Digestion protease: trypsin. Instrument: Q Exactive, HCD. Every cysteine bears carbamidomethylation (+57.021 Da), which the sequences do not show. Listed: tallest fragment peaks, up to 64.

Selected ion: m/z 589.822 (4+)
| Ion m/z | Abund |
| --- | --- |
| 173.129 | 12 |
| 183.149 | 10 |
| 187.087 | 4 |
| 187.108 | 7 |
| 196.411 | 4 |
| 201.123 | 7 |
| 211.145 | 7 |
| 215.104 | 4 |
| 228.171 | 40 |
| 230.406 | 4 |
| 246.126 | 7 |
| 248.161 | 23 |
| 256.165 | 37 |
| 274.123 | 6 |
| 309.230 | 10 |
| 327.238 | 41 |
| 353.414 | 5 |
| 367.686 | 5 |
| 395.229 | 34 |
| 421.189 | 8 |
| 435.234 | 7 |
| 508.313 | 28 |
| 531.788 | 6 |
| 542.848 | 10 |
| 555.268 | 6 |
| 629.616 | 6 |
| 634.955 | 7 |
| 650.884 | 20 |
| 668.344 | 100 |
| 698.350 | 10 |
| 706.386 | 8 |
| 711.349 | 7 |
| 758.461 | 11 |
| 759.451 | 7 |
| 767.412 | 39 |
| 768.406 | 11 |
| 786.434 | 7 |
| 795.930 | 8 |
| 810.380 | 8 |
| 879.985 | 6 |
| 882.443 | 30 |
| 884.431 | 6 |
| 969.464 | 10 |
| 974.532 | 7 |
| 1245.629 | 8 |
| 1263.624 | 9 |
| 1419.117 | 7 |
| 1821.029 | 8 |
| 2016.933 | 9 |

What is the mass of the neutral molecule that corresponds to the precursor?
(m/z − 1.00728) × 4 = 2355.259 Da.

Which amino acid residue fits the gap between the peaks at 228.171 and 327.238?
The difference is 99.067, which corresponds to valine (V), residue mass 99.068.

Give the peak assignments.
248.161 (y2 +TK), 395.229 (y3 +F), 508.313 (y4 +L), 668.344 (y5 +C), 767.412 (y6 +V), 882.443 (y7 +D), 969.464 (y8 +S), 228.171 (b2 +VK), 327.238 (b3 +V), 542.848 (b10(2+)), 650.884 (b12(2+) +SE), 211.145 (b2-NH3), 309.230 (b3-H2O), 173.129 (internal-SI-CO), 187.108 (internal-DV-CO), 201.123 (internal-SI), 215.104 (internal-DV), 246.126 (internal-CL-CO), 274.123 (internal-CL), 421.189 (internal-CLF), 435.234 (internal-LPHS)

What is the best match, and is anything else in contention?
VKVPLPHSILSESSDVCLFTK
Certainty: confident

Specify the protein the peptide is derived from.
Ribosomal L1 domain-containing protein 1 (Rsl1d1, Q8BVY0), residues 80 to 100.

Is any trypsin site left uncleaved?
Total missed: 1 (after K2).